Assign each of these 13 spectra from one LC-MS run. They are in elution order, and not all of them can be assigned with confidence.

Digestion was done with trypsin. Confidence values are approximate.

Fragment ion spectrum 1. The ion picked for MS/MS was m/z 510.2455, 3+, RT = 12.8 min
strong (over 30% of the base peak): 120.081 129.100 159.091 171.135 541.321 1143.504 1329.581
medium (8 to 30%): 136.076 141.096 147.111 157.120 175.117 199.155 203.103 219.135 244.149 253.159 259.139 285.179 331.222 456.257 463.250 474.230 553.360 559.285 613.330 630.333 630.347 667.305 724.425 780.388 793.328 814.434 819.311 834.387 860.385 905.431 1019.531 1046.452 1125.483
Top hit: VVWPADDDSPDRR picked at isotope +1 (confidence 99%)
Bonds covered: 7 of 12
Peak identities:
| m/z | ion |
|---|---|
| 159.091 | imm(W) |
| 175.117 | y1 |
| 331.222 | y2 |
| 630.333 | y5 |
| 860.385 | y7 |
| 1046.452 | y9 |
| 1125.483 | y10-H2O |
| 1143.504 | y10 |
| 1329.581 | y11 |

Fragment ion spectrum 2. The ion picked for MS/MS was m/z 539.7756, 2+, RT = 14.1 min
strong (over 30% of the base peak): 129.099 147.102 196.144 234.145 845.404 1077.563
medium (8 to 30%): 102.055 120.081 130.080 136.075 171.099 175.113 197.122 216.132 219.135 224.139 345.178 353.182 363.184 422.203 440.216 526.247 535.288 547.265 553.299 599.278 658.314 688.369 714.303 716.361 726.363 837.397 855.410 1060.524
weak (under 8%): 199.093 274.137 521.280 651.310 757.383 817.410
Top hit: unassigned

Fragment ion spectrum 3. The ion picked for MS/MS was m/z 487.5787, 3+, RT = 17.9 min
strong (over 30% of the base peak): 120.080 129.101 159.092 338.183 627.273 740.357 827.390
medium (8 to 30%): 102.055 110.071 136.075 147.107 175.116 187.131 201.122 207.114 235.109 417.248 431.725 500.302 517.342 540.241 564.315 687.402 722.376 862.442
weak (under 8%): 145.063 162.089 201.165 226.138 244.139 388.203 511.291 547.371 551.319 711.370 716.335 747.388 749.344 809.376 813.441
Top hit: FKNEETFFAQAK picked at isotope +1 (confidence 65%)
Peak identities:
| m/z | ion |
|---|---|
| 102.055 | imm(E) |
| 120.080 | imm(F) |
| 129.101 | y1-H2O |
| 201.122 | y2-NH3 |
| 417.248 | y4 |
| 564.315 | y5 |
| 711.370 | y6 |
| 749.344 | b6 |

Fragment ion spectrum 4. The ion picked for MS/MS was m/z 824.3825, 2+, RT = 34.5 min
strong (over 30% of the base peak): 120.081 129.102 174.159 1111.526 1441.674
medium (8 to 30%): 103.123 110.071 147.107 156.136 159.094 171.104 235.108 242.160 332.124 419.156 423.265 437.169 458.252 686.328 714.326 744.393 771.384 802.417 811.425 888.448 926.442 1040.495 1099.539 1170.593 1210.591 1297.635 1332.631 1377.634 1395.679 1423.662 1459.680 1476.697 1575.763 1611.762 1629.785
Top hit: DSFSVANDSSDVYLK picked at isotope +1 (confidence 99%)
Bonds covered: 7 of 14
Peak identities:
| m/z | ion |
|---|---|
| 120.081 | imm(F) |
| 129.102 | y1-H2O |
| 332.124 | b3-H2O |
| 419.156 | b4-H2O |
| 423.265 | y3 |
| 437.169 | b4 |
| 714.326 | y13-NH3^2 |
| 811.425 | y7 |
| 926.442 | y8 |
| 1040.495 | y9 |
| 1111.526 | y10 |
| 1210.591 | y11 |
| 1297.635 | y12 |

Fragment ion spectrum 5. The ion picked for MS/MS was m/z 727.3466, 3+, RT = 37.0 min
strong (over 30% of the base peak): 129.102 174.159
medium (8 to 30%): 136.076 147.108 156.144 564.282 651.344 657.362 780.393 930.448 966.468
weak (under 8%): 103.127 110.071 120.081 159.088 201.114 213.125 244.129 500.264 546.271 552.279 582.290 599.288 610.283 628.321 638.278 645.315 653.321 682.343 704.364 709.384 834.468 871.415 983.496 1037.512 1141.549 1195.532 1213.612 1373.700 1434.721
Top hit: VHHLVNDDPN(deam)AWEVFETR picked at isotope +1 (confidence 60%) / VHHLVNDDPNAWEVFETR picked at isotope +2 (confidence 25%)
The 1 Da shift has two readings: isotope or deamidation.
Peak identities under the best match:
| m/z | ion |
|---|---|
| 110.071 | imm(H) |
| 120.081 | imm(F) |
| 552.279 | y4 |
| 651.344 | y5 |
| 780.393 | y6 |
| 930.448 | b8 |
| 966.468 | y7 |
| 1037.512 | y8 |

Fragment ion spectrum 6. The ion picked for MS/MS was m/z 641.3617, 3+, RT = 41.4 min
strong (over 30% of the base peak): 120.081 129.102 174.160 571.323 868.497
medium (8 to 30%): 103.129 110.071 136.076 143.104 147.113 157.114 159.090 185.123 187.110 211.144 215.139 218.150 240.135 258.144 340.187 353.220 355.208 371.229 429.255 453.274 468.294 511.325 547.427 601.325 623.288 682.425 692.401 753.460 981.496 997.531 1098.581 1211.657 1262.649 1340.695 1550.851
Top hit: EKLPIELTEDATILHAK picked at isotope +1 (confidence 99%)
Bonds covered: 13 of 16
Peak identities:
| m/z | ion |
|---|---|
| 110.071 | imm(H) |
| 129.102 | y1-H2O |
| 147.113 | y1 |
| 211.144 | internal LP |
| 215.139 | internal LT |
| 218.150 | y2 |
| 240.135 | b2-H2O |
| 258.144 | b2 |
| 340.187 | internal PIE |
| 353.220 | b3-H2O |
| 355.208 | y3 |
| 371.229 | b3 |
| 453.274 | internal LPIE |
| 468.294 | y4 |
| 682.425 | y6 |
| 692.401 | b6-H2O |
| 753.460 | y7 |
| 868.497 | y8 |
| 997.531 | y9 |
| 1098.581 | y10 |
| 1211.657 | y11 |
| 1340.695 | b12 |
| 1550.851 | y14 |

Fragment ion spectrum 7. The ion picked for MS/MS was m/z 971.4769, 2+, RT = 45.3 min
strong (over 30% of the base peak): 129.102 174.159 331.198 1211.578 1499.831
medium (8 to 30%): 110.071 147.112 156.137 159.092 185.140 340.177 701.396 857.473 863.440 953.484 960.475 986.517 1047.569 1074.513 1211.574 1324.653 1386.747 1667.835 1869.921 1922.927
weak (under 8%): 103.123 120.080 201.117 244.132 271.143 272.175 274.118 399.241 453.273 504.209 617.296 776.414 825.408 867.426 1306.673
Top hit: SWTELLHNSGDNADLIR picked at isotope +1 (confidence 90%)
Bonds covered: 7 of 16
Peak identities:
| m/z | ion |
|---|---|
| 110.071 | imm(H) |
| 159.092 | imm(W) |
| 274.118 | b2 |
| 504.209 | b4 |
| 617.296 | b5 |
| 701.396 | y6 |
| 825.408 | y15-H2O^2 |
| 867.426 | b7 |
| 960.475 | y9 |
| 1074.513 | y10 |
| 1211.578 | y11 |
| 1324.653 | y12 |
| 1667.835 | y15 |

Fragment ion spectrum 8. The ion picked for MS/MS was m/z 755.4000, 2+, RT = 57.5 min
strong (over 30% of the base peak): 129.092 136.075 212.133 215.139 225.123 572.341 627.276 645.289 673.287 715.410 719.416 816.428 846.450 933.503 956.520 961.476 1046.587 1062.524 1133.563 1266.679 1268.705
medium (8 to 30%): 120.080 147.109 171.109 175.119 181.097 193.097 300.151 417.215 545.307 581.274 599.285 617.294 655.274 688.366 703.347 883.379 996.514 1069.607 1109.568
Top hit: ELGYIDVFPQSLK picked at isotope +1 (confidence 90%)
Bonds covered: 6 of 12
Peak identities:
| m/z | ion |
|---|---|
| 120.080 | imm(F) |
| 136.075 | imm(Y) |
| 215.139 | a2 |
| 225.123 | b2-H2O |
| 300.151 | b3 |
| 572.341 | y5 |
| 719.416 | y6 |
| 933.503 | y8 |
| 1046.587 | y9 |
| 1266.679 | y11 |

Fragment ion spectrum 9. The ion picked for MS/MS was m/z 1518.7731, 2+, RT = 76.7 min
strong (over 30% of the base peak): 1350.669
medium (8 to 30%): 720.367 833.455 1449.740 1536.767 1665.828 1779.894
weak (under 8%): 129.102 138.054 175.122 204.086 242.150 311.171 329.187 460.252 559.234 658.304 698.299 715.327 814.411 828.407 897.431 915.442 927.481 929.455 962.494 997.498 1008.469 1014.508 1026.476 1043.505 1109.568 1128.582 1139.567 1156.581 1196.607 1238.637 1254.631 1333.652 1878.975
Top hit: LQSLGVTDDNIVLESVPGSFELPYGVER picked at isotope +3 (confidence 98%)
Bonds covered: 16 of 27
Peak identities:
| m/z | ion |
|---|---|
| 175.122 | y1 |
| 242.150 | b2 |
| 311.171 | b3-H2O |
| 329.187 | b3 |
| 460.252 | y4 |
| 720.367 | y6 |
| 833.455 | y7 |
| 929.455 | b9 |
| 962.494 | y8 |
| 1026.476 | b10-NH3 |
| 1043.505 | b10 |
| 1109.568 | y9 |
| 1139.567 | b11-NH3 |
| 1156.581 | b11 |
| 1196.607 | y10 |
| 1238.637 | b12-NH3 |
| 1333.652 | y12-NH3 |
| 1350.669 | y12 |
| 1449.740 | y13 |
| 1536.767 | y14 |
| 1665.828 | y15 |

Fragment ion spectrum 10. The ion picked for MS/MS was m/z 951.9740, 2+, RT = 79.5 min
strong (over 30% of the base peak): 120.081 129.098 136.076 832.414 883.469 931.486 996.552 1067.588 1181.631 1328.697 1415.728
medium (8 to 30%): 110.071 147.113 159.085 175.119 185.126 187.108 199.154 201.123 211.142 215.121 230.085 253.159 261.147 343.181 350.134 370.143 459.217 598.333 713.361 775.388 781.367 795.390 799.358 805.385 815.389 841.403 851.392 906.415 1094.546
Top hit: SADGGVSFNALGLDYFLR picked at isotope +1 (confidence 99%)
Bonds covered: 9 of 17
Peak identities:
| m/z | ion |
|---|---|
| 120.081 | imm(F) |
| 136.076 | imm(Y) |
| 175.119 | y1 |
| 187.108 | internal VS |
| 598.333 | y4 |
| 713.361 | y5 |
| 883.469 | y7 |
| 996.552 | y8 |
| 1067.588 | y9 |
| 1181.631 | y10 |
| 1328.697 | y11 |
| 1415.728 | y12 |

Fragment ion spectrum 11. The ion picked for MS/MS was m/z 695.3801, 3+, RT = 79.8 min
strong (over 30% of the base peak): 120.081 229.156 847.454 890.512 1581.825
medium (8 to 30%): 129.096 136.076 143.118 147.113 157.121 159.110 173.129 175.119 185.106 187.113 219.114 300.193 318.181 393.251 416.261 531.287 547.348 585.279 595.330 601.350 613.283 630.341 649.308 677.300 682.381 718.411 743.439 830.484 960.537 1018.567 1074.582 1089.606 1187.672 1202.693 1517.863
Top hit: no reliable match

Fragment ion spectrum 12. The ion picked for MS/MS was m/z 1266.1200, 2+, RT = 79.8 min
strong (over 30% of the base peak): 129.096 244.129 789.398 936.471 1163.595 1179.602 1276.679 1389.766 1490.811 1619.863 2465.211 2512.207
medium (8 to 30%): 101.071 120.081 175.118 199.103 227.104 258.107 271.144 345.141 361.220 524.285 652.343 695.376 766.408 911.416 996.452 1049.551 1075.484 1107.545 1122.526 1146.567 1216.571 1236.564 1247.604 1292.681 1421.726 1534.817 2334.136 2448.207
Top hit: MSQM(ox)ESSIETIINIFHQYSVR picked at isotope +2 (confidence 85%) / M(ox)SQMESSIETIINIFHQYSVR picked at isotope +2 (confidence 15%)
Localization is not certain.
Bonds covered: 12 of 20
Peak identities under the best match:
| m/z | ion |
|---|---|
| 101.071 | imm(Q) |
| 120.081 | imm(F) |
| 175.118 | y1 |
| 361.220 | y3 |
| 524.285 | y4 |
| 652.343 | y5 |
| 695.376 | y11^2 |
| 789.398 | y6 |
| 936.471 | y7 |
| 1049.551 | y8 |
| 1146.567 | y9-NH3 |
| 1163.595 | y9 |
| 1276.679 | y10 |
| 1389.766 | y11 |
| 1490.811 | y12 |
| 1619.863 | y13 |

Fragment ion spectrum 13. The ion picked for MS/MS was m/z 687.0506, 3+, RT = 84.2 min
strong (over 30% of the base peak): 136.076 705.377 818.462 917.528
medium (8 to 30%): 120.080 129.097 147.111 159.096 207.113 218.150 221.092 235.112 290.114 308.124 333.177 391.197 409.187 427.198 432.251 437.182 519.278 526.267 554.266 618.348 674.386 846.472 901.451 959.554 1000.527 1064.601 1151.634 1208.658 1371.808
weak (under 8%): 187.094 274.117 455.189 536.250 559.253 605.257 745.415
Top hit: RQPSFVGEVVLTALESAVR picked at isotope +1 (confidence 90%)
Bonds covered: 7 of 18
Peak identities:
| m/z | ion |
|---|---|
| 120.080 | imm(F) |
| 432.251 | y4 |
| 674.386 | y6 |
| 745.415 | y7 |
| 846.472 | y8 |
| 901.451 | b8 |
| 959.554 | y9 |
| 1000.527 | b9 |